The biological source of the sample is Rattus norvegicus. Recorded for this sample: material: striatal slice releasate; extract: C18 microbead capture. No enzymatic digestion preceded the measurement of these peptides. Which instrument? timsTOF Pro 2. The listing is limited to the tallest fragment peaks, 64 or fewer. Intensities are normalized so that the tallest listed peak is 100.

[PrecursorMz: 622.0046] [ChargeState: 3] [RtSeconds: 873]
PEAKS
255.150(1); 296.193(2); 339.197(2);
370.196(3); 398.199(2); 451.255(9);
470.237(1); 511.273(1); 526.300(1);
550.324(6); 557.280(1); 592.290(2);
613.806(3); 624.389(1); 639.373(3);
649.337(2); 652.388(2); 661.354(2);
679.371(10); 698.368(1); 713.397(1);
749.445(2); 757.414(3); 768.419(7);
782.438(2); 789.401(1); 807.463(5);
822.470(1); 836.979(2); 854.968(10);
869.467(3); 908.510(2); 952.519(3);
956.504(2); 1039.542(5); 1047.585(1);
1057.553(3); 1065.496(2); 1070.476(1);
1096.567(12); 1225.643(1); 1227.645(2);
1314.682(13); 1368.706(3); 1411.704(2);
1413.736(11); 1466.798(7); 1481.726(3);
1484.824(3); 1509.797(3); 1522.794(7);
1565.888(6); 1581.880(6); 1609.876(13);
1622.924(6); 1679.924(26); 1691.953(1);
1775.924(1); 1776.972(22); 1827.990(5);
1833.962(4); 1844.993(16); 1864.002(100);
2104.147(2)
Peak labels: 1864.002 [prec], 1679.924 [y16], 1776.972 [y17], 1314.682 [b13], 1609.876 [b16], 1096.567 [y10], 1413.736 [b14], 679.371 [y6], 854.968 [b17^2+], 451.255 [y4], 768.419 [b8], 1466.798 [y13], 550.324 [y5], 1565.888 [y14], 1622.924 [y15], 1581.880 [a16], 1039.542 [b11-H2O], 807.463 [y7], 639.373 [b7], 1057.553 [b11], 869.467 [b9], 661.354 [y6-H2O], 398.199 [b5], 296.193 [internal VPV], 956.504 [b10], 908.510 [y8], 649.337 [b13-NH3^2+], 698.368 [b14-H2O^2+], 470.237 [b10-NH3^2+], 526.300 [b6], 1691.953 [b17-NH3], 255.150 [y2], 1225.643 [y11]
Sequence: SPGGVKLETSTKEVPVVH
Certainty: 0.99
PTMs: none
Calculated monoisotopic mass: 1863.0102 Da
Mass error: -9.8 ppm
Explained intensity: 78%
Cleavages seen: 16 of 17
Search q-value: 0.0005
Measured neutral mass: 1862.992 Da